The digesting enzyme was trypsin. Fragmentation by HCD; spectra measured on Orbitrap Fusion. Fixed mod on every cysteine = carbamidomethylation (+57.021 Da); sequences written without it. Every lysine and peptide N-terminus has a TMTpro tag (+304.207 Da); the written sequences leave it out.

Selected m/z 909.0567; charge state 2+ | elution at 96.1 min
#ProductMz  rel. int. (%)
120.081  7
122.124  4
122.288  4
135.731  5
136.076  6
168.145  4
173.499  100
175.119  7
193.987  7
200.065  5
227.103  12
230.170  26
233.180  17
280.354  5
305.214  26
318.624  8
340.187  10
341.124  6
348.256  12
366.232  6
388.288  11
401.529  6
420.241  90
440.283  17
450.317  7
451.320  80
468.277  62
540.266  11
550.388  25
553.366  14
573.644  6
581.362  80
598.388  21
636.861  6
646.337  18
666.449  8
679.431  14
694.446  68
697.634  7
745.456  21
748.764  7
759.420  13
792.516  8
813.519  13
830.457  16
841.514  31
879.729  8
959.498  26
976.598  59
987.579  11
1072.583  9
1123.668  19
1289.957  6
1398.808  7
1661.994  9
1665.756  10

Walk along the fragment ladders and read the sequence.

The precursor m/z of 909.0567 at charge 2+ translates to a neutral mass of 1816.099 Da.

y ladder, starting at 19.018 for water plus a proton, read from the C-terminus:
y1 451.320: +432.302 = K(+304.21)
y2 550.388: +99.068 = V
y3 679.431: +129.043 = E
y4 792.516: +113.085 = L/I
y6 976.598: +184.082 = possibly P + S (order not shown)
y7 1123.668: +147.070 = F
Intact peptide (MH+) less the final y ion: 693.44 = residues not identified by this step

We read the b series from the N-terminus, starting from a proton (1.007):
b1 468.277: +467.270 = Y with the terminal +304.21
b2 581.362: +113.085 = L/I
b3 694.446: +113.084 = L/I
b4 841.514: +147.068 = F

What the steps support is YLLF[184.082 Da]LEVK; they leave the rest open. I and L are not distinguished.

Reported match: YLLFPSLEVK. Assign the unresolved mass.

184.082 Da is PS, whose residues add up to 184.085.
Peptide mass: 1816.100 Da (calculated).

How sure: confident
Annotated peaks: y1 at 451.32, y2 at 550.39, y3 at 679.43, y4 at 792.52, y6 at 976.60, y7 at 1123.67, b1 at 468.28, b2 at 581.36, b3 at 694.45, b4 at 841.51, a2 at 553.37, a3 at 666.45, a4 at 813.52, imm F at 120.08, imm Y at 136.08, tag ion at 305.21
Another precursor seems to contribute: DPEIAELFFK, charge 2, m/z 909.02; its peaks: y2 at 598.39, b3 at 646.34, y3 at 745.46, b4 at 759.42, b5 at 830.46, b6 at 959.50, y5 at 987.58, b7 at 1072.58